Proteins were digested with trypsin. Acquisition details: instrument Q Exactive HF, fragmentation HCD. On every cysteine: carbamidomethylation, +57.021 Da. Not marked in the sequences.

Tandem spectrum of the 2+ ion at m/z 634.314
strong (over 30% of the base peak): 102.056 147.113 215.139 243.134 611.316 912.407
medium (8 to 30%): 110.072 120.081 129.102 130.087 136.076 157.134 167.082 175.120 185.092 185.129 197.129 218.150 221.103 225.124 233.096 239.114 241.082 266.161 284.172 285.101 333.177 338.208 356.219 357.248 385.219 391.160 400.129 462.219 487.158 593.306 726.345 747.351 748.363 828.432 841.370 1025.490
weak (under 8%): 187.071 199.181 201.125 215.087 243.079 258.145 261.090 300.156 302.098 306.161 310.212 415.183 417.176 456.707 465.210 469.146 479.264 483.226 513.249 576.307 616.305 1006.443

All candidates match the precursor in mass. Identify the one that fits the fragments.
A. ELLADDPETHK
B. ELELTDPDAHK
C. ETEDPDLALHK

A, i.e. ELLADDPETHK. b and y ions matched in the spectrum: 13 for A, 5 for B and 2 for C.

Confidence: firm, 99%
Fragment assignments: 147.11 -> y1; 284.17 -> y2; 385.22 -> y3; 611.32 -> y5; 306.16 -> y5^2; 726.35 -> y6; 841.37 -> y7; 912.41 -> y8; 456.71 -> y8^2; 1025.49 -> y9; 513.25 -> y9^2; 243.13 -> b2; 356.22 -> b3; 129.10 -> y1-H2O; 130.09 -> y1-NH3; 266.16 -> y2-H2O; 593.31 -> y5-H2O; 225.12 -> b2-H2O; 338.21 -> b3-H2O; 102.06 -> a1; 215.14 -> a2; 157.13 -> int LA-CO; 185.13 -> int LA; 187.07 -> int AD; 221.10 -> int TH-H2O; 239.11 -> int TH; 300.16 -> int LAD; 302.10 -> int ADD; 415.18 -> int LADD; 465.21 -> int PETH; 110.07 -> imm H